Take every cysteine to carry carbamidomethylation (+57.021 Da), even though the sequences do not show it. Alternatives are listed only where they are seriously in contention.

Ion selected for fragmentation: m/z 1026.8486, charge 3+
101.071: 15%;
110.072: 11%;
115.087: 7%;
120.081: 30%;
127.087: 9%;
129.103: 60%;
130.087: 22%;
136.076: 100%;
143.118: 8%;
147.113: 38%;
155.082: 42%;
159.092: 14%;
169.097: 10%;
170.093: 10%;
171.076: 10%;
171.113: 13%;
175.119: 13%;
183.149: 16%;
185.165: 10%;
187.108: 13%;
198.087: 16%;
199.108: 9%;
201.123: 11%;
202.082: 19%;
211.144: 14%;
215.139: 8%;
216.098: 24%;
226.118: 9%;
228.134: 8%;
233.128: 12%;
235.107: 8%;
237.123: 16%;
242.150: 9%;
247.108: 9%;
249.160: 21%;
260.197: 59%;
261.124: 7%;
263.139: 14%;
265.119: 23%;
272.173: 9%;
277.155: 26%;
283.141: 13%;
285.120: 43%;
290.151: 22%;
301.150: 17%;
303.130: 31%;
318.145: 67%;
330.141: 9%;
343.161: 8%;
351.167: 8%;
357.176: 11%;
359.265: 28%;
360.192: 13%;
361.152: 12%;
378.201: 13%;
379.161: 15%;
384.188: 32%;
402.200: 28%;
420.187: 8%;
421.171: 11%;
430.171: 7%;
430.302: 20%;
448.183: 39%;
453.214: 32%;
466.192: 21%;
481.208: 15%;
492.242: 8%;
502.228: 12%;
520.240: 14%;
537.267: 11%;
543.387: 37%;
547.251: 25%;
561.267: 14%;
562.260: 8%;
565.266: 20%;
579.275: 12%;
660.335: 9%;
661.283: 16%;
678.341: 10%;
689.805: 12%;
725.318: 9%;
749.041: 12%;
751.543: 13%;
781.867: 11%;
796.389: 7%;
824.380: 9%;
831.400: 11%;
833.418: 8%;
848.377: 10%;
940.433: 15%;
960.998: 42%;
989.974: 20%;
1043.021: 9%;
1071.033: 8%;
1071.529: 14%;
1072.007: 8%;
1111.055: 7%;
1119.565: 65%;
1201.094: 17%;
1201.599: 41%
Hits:
1. VSNTYIYPGYPTGSGCAVVRDYDLAVLK, probability 99%
Elemental formula: C139H212N34O43S | Observed mass: 3077.524 Da | Order not fixed by the main ion series: V1-S2, G9-Y10, P11-R20, D21-D23
Peak identities: 129.10 y1-H2O | 130.09 y1-NH3 | 136.08 Imm-Y | 147.11 y1 | 169.10 b2-H2O | 187.11 b2 | 202.08 int GSG | 260.20 y2 | 283.14 b3-H2O | 285.12 int SNT-H2O | 301.15 b3 | 303.13 int SNT | 318.15 int YPG | 343.16 int PTGS | 359.27 y3 | 360.19 int TYI-H2O | 361.15 int NTY-H2O | 378.20 int TYI | 379.16 int NTY | 384.19 b4-H2O | 402.20 b4 | 430.30 y4 | 466.19 int SNTY | 481.21 int YPGY | 492.24 int NTYI | 537.27 a5 | 543.39 y5 | 547.25 b5-H2O | 565.27 b5 | 660.34 b6-H2O | 678.34 b6 | 824.38 b7-NH3 | 961.00 y18++ | 1071.03 y20++ | 1071.53 y20++ isotope | 1072.01 b20++ | 1111.06 y21-NH3++ | 1119.57 y21++ | 1201.09 y22++ | 1201.60 y22++ isotope

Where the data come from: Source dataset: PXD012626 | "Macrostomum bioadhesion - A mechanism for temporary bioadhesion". Source organism: Macrostomum lignano. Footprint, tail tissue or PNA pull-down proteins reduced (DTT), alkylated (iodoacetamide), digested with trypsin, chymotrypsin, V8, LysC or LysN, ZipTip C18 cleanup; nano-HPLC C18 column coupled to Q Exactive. Conditions of this sample: strain: DV1. The digesting enzyme was trypsin. Data were collected with HCD fragmentation on Q Exactive.